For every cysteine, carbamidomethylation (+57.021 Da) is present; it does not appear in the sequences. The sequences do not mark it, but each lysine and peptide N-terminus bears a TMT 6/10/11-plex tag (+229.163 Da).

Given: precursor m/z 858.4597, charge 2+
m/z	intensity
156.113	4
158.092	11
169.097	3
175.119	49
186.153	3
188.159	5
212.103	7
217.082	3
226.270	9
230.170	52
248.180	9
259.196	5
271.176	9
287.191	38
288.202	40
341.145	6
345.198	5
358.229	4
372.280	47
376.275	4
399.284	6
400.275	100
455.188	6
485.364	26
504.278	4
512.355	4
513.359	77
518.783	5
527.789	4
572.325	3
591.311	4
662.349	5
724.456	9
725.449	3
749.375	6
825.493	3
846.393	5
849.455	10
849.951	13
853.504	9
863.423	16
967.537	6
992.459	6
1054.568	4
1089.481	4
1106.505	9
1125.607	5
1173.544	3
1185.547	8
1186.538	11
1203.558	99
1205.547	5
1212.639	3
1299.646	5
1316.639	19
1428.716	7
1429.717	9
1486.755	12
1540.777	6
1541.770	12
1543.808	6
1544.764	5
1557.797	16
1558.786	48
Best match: GLLPNENSASSELR
Confidence in the match: 0.99
Other candidates: none
Modifications: only the fixed ones; Elemental formula: C69[13C]4H123N20[15N]O26; Monoisotopic mass: 1714.9053 Da; Precursor mass error: -0.2 ppm; Explained intensity: 80%; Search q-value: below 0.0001; Protein match: PHD finger protein 19 (PHF19, Q5T6S3); Taxon: Homo sapiens; Precursor neutral mass: 1714.905 Da; Stretches of unproven order: S11-E12
Peaks accounted for:
156.113	4	?
158.092	11	y1-NH3
169.097	3	?
175.119	49	y1
186.153	3	?
188.159	5	?
212.103	7	PN internal
217.082	3	SE internal
226.270	9	?
230.170	52	cleaved tag
248.180	9	?
259.196	5	a1
271.176	9	y2-NH3
287.191	38	b1
288.202	40	y2
341.145	6	PNE internal
345.198	5	?
358.229	4	?
372.280	47	a2
376.275	4	?
399.284	6	?
400.275	100	b2
455.188	6	PNEN internal
485.364	26	a3
504.278	4	y4
512.355	4	?
513.359	77	b3
518.783	5	?
527.789	4	?
572.325	3	?
591.311	4	y5
662.349	5	y6
724.456	9	b5
725.449	3	?
749.375	6	y7
825.493	3	?
846.393	5	y8-NH3
849.455	10	p-H2O++
849.951	13	p-NH3++
853.504	9	b6
863.423	16	y8
967.537	6	b7
992.459	6	y9
1054.568	4	b8
1089.481	4	y10-NH3
1106.505	9	y10
1125.607	5	b9
1173.544	3	?
1185.547	8	y11-H2O
1186.538	11	y11-NH3
1203.558	99	y11
1205.547	5	?
1212.639	3	b10
1299.646	5	?
1316.639	19	y12
1428.716	7	b12
1429.717	9	y13
1486.755	12	?
1540.777	6	?
1541.770	12	?
1543.808	6	?
1544.764	5	?
1557.797	16	?
1558.786	48	?

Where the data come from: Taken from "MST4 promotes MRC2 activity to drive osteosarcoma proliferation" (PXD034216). The sample was obtained from Homo sapiens. Sample details: strain: SaOS-2; material: osteosarcoma cells; tmt mix: MST4 overexpression and empty vector control, three replicates each. Digest: trypsin. Spectra were acquired by HCD fragmentation; the instrument was Orbitrap Fusion.